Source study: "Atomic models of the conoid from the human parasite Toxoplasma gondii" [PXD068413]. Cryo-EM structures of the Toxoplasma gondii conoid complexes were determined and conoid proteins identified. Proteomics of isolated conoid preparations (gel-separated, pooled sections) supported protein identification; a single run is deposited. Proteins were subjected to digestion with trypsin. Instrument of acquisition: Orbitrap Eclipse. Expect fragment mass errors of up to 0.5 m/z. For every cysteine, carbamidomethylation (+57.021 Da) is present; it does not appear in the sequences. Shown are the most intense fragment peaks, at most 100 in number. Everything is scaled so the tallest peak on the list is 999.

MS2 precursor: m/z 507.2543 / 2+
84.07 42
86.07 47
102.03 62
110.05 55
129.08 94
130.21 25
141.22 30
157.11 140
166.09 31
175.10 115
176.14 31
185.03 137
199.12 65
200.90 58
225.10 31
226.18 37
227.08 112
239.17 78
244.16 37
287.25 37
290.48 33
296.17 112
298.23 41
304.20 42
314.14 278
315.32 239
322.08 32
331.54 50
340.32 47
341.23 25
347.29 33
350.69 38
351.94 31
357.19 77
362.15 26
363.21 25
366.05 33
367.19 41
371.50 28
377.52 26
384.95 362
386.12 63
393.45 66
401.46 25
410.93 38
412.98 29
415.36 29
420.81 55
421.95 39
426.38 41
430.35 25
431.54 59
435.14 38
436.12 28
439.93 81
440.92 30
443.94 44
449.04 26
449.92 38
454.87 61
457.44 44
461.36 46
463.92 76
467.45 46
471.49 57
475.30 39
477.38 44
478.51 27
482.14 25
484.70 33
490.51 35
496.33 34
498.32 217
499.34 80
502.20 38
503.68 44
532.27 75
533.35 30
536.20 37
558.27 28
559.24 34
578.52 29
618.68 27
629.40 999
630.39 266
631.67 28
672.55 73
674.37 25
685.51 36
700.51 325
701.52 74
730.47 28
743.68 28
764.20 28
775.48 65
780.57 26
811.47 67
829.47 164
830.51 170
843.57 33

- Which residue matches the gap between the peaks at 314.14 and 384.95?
  A difference of 70.81 is observed; it matches alanine (A), residue mass 71.04.

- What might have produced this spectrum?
  #1 SPEAPAASQR | high, 99%

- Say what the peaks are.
  157.11 (a2 or y1-H2O); 175.10 (y1); 185.03 (b2); 296.17 (b3-H2O); 314.14 (b3); 357.19 (a4); 367.19 (b4-H2O); 384.95 (b4); 386.12 (b4 13C); 461.36 (y4); 482.14 (b5); 498.32 (precursor-H2O^2+); 532.27 (y5); 533.35 (y5 13C); 629.40 (y6); 630.39 (y6 13C); 700.51 (y7); 701.52 (y7 13C); 829.47 (y8)

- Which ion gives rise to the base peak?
  Peak m/z 629.40 -> y6: the last 6 residues (PAASQR), charge 1+.

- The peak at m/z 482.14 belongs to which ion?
  The ion b5 gives the peak at m/z 482.14; it corresponds to the first 5 residues (SPEAP), charge 1+.

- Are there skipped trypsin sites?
  No site was missed.